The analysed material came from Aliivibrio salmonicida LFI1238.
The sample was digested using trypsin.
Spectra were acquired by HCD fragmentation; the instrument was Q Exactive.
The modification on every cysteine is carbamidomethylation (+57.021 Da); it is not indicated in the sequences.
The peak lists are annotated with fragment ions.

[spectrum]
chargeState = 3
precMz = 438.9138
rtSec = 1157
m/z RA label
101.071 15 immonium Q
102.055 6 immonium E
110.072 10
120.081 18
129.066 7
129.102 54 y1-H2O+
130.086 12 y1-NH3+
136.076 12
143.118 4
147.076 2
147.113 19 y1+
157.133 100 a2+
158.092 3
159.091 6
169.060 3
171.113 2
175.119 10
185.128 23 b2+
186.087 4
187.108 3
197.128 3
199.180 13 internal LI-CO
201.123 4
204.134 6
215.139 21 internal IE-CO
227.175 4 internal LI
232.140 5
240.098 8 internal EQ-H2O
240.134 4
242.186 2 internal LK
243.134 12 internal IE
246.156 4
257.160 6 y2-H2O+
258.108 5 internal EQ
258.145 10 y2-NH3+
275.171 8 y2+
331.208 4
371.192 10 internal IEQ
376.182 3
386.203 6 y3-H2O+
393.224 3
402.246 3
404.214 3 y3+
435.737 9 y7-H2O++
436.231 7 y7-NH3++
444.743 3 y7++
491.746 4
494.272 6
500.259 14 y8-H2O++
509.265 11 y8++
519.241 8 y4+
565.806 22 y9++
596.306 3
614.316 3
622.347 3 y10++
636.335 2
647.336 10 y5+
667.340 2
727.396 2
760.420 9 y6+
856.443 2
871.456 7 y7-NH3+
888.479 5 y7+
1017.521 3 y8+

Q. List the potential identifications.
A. ALIEQLKDEQK, confident

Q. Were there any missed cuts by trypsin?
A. The sequence shows 1: after K7.